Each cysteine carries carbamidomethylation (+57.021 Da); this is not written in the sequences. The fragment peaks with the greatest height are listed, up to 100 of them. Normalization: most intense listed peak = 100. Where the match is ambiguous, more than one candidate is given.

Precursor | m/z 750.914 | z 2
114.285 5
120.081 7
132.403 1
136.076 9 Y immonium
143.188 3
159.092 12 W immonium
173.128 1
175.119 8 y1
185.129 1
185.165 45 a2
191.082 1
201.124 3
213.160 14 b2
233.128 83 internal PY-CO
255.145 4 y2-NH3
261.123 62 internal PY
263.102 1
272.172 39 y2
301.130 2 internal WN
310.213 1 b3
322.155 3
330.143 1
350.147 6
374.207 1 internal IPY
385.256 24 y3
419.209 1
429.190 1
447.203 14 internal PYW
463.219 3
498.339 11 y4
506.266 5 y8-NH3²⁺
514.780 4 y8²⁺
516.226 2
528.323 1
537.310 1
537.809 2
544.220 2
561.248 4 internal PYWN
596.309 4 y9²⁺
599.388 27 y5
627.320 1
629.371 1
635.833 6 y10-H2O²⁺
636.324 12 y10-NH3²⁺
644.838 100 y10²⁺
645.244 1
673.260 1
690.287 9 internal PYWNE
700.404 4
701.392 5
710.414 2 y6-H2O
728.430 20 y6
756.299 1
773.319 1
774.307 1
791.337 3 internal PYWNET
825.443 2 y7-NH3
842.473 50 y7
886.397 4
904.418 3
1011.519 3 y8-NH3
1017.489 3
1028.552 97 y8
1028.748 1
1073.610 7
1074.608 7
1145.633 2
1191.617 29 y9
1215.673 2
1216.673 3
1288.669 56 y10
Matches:
1. VIPYWNETILPR 99%
Mods: none | Explained intensity: 89% | Bond coverage: 10 of 11 | Protein: 2,3-bisphosphoglycerate-dependent phosphoglycerate mutase (gpmA, P62709) | Residues: 161-172 | Observed mass: 1499.813 Da | Order taken from the database: V1-I2

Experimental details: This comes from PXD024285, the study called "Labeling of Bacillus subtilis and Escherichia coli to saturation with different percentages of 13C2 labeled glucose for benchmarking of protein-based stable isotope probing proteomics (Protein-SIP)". Species in the dataset: Escherichia coli and Bacillus subtilis subsp. subtilis 6051-HGW. Sample conditions: strain: K12; material: cells; medium: M9 minimal medium with glucose; treatment: glucose-2-13C labeling; dose: 0% 13C2 glucose (natural abundance). Proteins were proteolysed with trypsin. Instrument and fragmentation method: Q Exactive Plus, HCD.